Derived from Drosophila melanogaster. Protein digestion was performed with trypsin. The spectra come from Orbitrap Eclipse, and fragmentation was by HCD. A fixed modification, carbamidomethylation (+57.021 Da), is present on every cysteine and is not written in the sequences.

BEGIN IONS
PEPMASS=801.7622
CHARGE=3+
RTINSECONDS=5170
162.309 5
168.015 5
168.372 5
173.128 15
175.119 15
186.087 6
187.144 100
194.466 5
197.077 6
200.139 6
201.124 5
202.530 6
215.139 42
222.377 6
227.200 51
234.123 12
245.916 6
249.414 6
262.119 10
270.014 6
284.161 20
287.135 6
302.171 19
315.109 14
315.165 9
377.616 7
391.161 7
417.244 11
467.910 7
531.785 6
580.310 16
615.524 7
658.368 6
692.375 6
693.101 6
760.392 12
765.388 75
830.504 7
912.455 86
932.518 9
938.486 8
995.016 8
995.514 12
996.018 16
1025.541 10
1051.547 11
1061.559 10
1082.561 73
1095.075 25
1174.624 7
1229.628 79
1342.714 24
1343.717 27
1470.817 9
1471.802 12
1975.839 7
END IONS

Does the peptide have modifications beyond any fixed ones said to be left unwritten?
Negative.

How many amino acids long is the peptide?
The peptide has 20 residues.

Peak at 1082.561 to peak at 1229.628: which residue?
Gap 147.067: phenylalanine (F), residue mass 147.068.

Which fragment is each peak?
m/z 173.128: internal LS-CO
m/z 175.119: y1
m/z 186.087: internal GQ
m/z 187.144: a2
m/z 201.124: internal LS
m/z 215.139: b2
m/z 234.123: internal NF-CO
m/z 262.119: internal NF
m/z 284.161: b3-H2O
m/z 287.135: y2-NH3
m/z 302.171: b3
m/z 315.165: internal SIN
m/z 391.161: internal NFE
m/z 417.244: y3
m/z 580.310: y4
m/z 765.388: y6
m/z 912.455: y7
m/z 995.016: y16²⁺
m/z 995.514: y16²⁺ 13C
m/z 996.018: y16²⁺ 13C2
m/z 1025.541: y8
m/z 1051.547: y17²⁺
m/z 1061.559: b9
m/z 1082.561: y9
m/z 1095.075: y18²⁺
m/z 1229.628: y10
m/z 1342.714: y11
m/z 1343.717: y11 13C
m/z 1470.817: y12

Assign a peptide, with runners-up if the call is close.
TLSINFEQKIFGIFGQYLER
Assignment confidence: 0.99

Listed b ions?
b2, b3 and b9.

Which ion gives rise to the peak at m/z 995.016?
Peak m/z 995.016 -> y16²⁺: the last 16 residues (NFEQKIFGIFGQYLER), charge 2+.

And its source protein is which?
Exportin-2 (Cse1, Q9XZU1), residues 395 to 414.